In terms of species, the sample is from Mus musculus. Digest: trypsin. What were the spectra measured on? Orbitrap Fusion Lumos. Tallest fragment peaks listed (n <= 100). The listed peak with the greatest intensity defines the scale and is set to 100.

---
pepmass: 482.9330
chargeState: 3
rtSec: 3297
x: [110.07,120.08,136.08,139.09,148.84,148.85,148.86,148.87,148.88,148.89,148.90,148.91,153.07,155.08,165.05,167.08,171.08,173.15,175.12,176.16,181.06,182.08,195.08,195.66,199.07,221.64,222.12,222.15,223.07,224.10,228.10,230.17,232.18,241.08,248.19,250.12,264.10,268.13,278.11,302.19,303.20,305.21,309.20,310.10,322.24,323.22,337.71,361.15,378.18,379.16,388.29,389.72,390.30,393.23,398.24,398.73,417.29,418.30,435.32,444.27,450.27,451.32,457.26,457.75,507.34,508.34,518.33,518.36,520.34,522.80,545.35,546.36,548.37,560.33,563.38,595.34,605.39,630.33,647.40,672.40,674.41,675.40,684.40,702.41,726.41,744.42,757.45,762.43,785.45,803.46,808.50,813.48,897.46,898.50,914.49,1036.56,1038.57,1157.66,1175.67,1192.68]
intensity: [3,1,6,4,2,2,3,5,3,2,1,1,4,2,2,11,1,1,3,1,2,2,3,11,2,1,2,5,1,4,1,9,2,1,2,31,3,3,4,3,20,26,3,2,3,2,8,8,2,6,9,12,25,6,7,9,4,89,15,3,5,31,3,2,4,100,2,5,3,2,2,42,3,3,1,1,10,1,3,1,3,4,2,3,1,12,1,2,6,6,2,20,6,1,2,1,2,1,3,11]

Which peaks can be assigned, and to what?
451.32 -> y(1); 508.34 -> y(2); 605.39 -> y(3); 303.20 -> y(3)^2; 418.30 -> b(1); 546.36 -> b(2); 675.40 -> b(3); 674.41 -> y(4)-H3PO4; 337.71 -> y(4)-H3PO4^2; 803.46 -> y(5)-H3PO4; 744.42 -> b(4)-H3PO4; 898.50 -> b(6)-H3PO4; 390.30 -> a(1); 518.36 -> a(2); 647.40 -> a(3); 450.27 -> precursor-H3PO4^3; 155.08 -> internal PG; 305.21 -> tag ion

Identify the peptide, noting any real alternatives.
(tmtpro)-IQES(ph)PGK(tmtpro), 0.99

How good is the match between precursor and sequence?
The deviation from the calculated m/z of 482.9332 is -0.3 ppm.

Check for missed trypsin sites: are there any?
No, none.

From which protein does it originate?
DNA replication licensing factor MCM2 (Mcm2, P97310), residues 378 to 384.